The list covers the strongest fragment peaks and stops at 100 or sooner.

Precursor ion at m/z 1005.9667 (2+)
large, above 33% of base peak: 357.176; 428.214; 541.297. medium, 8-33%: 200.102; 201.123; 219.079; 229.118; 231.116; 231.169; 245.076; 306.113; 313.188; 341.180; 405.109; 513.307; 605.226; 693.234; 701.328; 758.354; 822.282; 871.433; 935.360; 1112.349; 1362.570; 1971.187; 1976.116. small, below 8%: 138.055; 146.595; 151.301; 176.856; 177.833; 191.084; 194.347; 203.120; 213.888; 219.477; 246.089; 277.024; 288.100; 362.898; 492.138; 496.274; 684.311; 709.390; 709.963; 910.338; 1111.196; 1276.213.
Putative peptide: DLQAIC[+57.0215]GLSC[+57.0215]DELSSMVL
Match confidence: 0.99
Intensity explained: 65%
Cleavages seen: 9 of 17
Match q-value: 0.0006
Organism: Mus musculus
Order not fixed by the main ion series: D1-L2, S9-E12, L13-M16, V17-L18
Peak annotations:
m/z 191.08: internal-SM-CO
m/z 200.10: internal-QA
m/z 201.12: a2
m/z 203.12: internal-MV-CO
m/z 219.08: internal-SM
m/z 229.12: b2
m/z 231.12: internal-MV
m/z 231.17: y2
m/z 245.08: internal-DE
m/z 288.10: internal-SSM-H2O
m/z 306.11: internal-SSM
m/z 313.19: internal-LQA
m/z 357.18: b3
m/z 405.11: internal-C[+57.0215]DE
m/z 428.21: b4
m/z 492.14: internal-SC[+57.0215]DE
m/z 541.30: b5
m/z 701.33: b6
m/z 758.35: b7
m/z 871.43: b8
m/z 1362.57: b12

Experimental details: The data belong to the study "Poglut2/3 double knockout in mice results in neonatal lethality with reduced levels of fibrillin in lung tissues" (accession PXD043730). Taxon: Mus musculus. Proteolysis: trypsin. Which instrument and fragmentation? Q Exactive and HCD.